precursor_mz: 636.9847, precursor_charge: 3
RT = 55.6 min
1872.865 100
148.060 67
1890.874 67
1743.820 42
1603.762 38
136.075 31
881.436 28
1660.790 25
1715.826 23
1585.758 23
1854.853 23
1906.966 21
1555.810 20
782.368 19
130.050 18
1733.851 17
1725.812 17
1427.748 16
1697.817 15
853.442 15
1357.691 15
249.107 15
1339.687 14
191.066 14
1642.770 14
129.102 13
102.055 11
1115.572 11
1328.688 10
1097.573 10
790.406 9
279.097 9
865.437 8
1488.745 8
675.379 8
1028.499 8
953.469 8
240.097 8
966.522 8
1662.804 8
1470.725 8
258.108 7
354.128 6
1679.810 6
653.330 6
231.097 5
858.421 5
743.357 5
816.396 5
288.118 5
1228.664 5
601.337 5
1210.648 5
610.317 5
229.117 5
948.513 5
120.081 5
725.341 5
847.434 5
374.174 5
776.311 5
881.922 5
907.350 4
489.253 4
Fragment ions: y2 +DG 191.066; y3 +Y 354.128; y8 865.437; y9 +Y 1028.499; b2 +VE 229.117; b6 782.368; b7 +V 881.436; b11 1328.688; b12 +V 1427.748; b13 +Q 1555.810; y7-H2O 790.406; y8-H2O 847.434; y14-H2O 1662.804; a7 853.442; immonium E 102.055; immonium F 120.081; immonium Y 136.075
Proposed sequence: VEKYFDVYGKVVQYDG
Confidence: firm, 99%
Modifications: none; Monoisotopic mass: 1907.9305 Da; Intensity explained: 23%; Backbone bonds with an ion: 8 of 15; Neutral mass: 1907.932 Da

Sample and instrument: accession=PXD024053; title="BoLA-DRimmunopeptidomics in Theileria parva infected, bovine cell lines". The biological material was derived from Bos taurus. Immunopeptidomics of Theileria parva-infected bovine lymphocyte cell lines with defined BoLA genotypes, to identify parasite peptides presented by BoLA-I and BoLA-DR as candidate T-cell antigens. These runs hold BoLA-DR (ILA-21) eluted peptides from individual cell lines, split into pooled odd and even HPLC fractions. No protease digestion was performed before the peptides were measured.